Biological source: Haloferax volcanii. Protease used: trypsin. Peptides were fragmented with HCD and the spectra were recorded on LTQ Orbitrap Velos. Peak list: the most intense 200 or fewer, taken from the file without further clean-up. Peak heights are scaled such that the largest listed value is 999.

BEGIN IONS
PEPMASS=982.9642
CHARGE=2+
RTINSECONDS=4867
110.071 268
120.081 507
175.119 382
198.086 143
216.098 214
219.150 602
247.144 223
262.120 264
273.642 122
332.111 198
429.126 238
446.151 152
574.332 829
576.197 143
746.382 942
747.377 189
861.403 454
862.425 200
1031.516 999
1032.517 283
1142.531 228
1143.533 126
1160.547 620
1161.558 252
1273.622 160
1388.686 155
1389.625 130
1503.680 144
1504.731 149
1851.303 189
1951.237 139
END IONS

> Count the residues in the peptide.
The peptide is 18 residues long.

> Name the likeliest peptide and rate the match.
- VFNTDDLEGIDGDTQAVR (99%)

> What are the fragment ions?
1031.516 y10; 746.382 y7; 574.332 y5; 1160.547 y11; 219.150 a2; 120.081 F immonium; 861.403 y8; 175.119 y1; 1032.517 y10 M+1; 262.120 internal FN; 1161.558 y11 M+1; 1142.531 y11-H2O; 247.144 b2; 216.098 internal NT; 332.111 internal TDD; 1273.622 y12; 1388.686 y13; 446.151 internal NTDD; 1503.680 y14; 198.086 internal NT-H2O; 1143.533 y11-H2O M+1

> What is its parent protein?
Large ribosomal subunit protein eL32 (FQA18_18285, A0A558FWI8), residues 182 to 199.

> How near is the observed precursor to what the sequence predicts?
m/z (calc) = 982.9634; error = +0.8 ppm.